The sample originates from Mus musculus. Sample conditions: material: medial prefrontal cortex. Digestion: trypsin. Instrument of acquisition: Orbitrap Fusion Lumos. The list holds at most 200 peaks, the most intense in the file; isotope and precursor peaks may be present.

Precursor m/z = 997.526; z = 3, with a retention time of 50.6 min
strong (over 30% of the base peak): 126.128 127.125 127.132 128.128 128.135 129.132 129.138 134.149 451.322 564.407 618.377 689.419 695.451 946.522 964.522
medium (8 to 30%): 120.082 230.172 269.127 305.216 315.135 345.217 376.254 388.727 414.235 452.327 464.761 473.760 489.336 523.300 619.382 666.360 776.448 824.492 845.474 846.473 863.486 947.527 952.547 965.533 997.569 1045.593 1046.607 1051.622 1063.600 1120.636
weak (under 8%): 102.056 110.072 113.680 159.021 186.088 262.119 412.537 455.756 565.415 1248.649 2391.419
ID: [+304.2071]-AIEASSTVGQTAENFEVQEMLK[+304.2071] 99%
Modified residues: a TMTpro tag on the N-terminus and a TMTpro tag on K22
Theoretical neutral mass: 2989.5563 Da
Share of listed intensity explained: 87%
Bond coverage: 15 of 21
From protein: Cytospin-B (Specc1, Q5SXY1)
Location: 564-585
Taxon: Mus musculus
Observed mass: 2989.556 Da
Stretches of unproven order: Q10-E16
Annotation:
451.322 → y(1)
564.407 → y(2)
695.451 → y(3)
824.492 → y(4)
952.547 → y(5)
1051.622 → y(6)
376.254 → b(1)
489.336 → b(2)
618.377 → b(3)
689.419 → b(4)
776.448 → b(5)
863.486 → b(6)
964.522 → b(7)
1063.600 → b(8)
1120.636 → b(9)
845.474 → b(6)-H2O
946.522 → b(7)-H2O
1045.593 → b(8)-H2O
186.088 → internal GQ
262.119 → internal NF
102.056 → immonium E
120.082 → immonium F
305.216 → intact tag
126.128 → tag reporter
127.125 → tag reporter
127.132 → tag reporter
128.128 → tag reporter
128.135 → tag reporter
129.132 → tag reporter
129.138 → tag reporter
134.149 → tag reporter
452.327 → y(1) isotope
565.415 → y(2) isotope
619.382 → b(3) isotope
846.473 → b(6)-H2O isotope
947.527 → b(7)-H2O isotope
965.533 → b(7) isotope